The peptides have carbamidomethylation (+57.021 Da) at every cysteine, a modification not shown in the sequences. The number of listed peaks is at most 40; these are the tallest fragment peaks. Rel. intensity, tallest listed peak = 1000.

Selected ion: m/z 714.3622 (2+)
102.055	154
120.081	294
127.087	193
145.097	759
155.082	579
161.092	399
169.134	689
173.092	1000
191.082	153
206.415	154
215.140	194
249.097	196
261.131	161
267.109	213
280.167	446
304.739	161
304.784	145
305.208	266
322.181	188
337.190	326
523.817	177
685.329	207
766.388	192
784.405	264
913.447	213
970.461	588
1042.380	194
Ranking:
  EHGFTLVEGPVTAA - fairly confident
Modified residues: none
Calculated mass: 1426.7092 Da
Precursor mass error: +0.4 ppm
Explained intensity: 32%
Bonds covered: 6 of 13
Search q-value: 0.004
Residues the ladder does not order: E1-H2, G3-L6, P10-T12
Marked peaks: 161.092: y2, 267.109: b2, 685.329: b6, 784.405: b7, 913.447: b8, 970.461: b9, 249.097: b2-H2O, 766.388: b7-H2O, 102.055: a1, 120.081: imm F

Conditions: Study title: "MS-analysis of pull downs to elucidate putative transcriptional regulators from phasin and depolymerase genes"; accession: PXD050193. The biological source of the sample is Cupriavidus necator H16. Recorded for this sample: strain: Re2058/pCB113 (derived from H16); material: promoter pull-down eluate from crude protein extract; medium: mineral salts medium with canola oil and urea; treatment: promoter DNA pull-down. Proteolytic enzyme: trypsin. The instrument used was Q Exactive HF. Charge deconvolution was applied to those fragments whose charge was readable.